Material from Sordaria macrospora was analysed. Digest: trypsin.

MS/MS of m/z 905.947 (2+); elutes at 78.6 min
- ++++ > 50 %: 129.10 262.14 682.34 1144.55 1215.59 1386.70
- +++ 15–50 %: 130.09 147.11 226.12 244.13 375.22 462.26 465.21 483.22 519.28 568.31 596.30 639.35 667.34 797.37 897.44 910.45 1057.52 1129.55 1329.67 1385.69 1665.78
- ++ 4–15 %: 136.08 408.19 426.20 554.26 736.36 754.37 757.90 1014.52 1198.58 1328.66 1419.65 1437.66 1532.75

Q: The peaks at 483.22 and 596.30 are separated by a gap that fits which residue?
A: The step is 113.08; leucine or isoleucine (L/I) has residue mass 113.08 and matches it.

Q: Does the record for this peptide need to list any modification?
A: Yes. Mods: cyclisation to pyroglutamate on the N-terminus.

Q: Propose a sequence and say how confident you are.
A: [Gln->pyro-Glu]-QADKGLASFLDYGSIDK, 99%

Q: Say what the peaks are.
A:
- 682.34: y6
- 1144.55: y10
- 1215.59: y11
- 129.10: y1-H2O
- 1386.70: y13+i
- 262.14: y2
- 568.31: a6
- 797.37: y7
- 465.21: b5-H2O
- 519.28: y5
- 1057.52: y9
- 1385.69: y13
- 596.30: b6
- 1129.55: b11
- 483.22: b5
- 910.45: y8
- 667.34: b7
- 147.11: y1
- 244.13: y2-H2O
- 639.35: a7
- 375.22: y3
- 462.26: y4
- 130.09: y1-NH3
- 136.08: imm. Y
- 426.20: b4
- 1419.65: b14-NH3
- 754.37: b8
- 1014.52: b10
- 408.19: b4-H2O
- 736.36: b8-H2O

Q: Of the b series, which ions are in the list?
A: b4, b5, b6, b7, b8, b10 and b11.

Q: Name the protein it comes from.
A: Elongation factor Tu (SMACR_02588, A0A8S8ZRP3), residues 124 to 140.